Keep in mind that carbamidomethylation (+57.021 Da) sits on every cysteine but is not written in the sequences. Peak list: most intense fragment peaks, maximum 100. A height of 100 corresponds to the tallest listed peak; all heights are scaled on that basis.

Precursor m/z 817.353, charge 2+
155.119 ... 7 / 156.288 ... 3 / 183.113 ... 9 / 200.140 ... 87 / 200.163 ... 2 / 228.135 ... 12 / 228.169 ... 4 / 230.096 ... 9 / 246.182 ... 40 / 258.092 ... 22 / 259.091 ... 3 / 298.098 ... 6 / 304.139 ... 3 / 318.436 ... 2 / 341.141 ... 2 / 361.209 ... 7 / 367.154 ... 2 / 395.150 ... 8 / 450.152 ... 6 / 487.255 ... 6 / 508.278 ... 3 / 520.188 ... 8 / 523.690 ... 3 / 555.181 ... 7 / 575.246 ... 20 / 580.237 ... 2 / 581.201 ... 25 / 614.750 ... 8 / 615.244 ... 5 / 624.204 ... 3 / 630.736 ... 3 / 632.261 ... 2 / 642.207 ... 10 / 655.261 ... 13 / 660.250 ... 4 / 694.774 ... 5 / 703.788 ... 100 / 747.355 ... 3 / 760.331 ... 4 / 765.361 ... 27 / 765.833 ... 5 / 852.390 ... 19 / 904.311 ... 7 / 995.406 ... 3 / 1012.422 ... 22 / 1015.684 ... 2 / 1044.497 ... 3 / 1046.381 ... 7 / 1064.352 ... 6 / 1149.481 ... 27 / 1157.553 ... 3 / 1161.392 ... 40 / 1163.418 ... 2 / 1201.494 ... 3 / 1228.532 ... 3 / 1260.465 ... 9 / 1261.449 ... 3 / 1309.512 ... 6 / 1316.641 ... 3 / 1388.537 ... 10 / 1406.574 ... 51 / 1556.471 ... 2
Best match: NIPCHCSPCFDVK, probability 0.99
Modifications: only the fixed ones
Chemical formula: C68H104N20O21S3
Calculated mass: 1632.6847 Da
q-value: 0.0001
Fragment matches: a2 at 200.140, b2 at 228.135, PC-28 internal at 230.096, y2 at 246.182, PC internal at 258.092, CH internal at 298.098, y3 at 361.209, PCH internal at 395.150, y4 at 508.278, PCFD internal at 520.188, PCHC internal at 555.181, y9^2 at 575.246, y10^2 at 655.261, y11^2 at 703.788, y6-18 at 747.355, y12^2 at 760.331, y6 at 765.361, y7 at 852.390, y8-17 at 995.406, y8 at 1012.422, y9 at 1149.481, y10 at 1309.512, y11 at 1406.574

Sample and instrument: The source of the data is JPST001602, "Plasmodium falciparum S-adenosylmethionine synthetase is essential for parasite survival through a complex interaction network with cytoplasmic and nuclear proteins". The sample: organism: Plasmodium falciparum; strain: NF54; extract: streptavidin pull-down of biotinylated proteins; method: nanoLC-MS/MS Orbitrap Exploris 480 DDA positive mode. Protein cleavage by trypsin. Acquired with HCD fragmentation.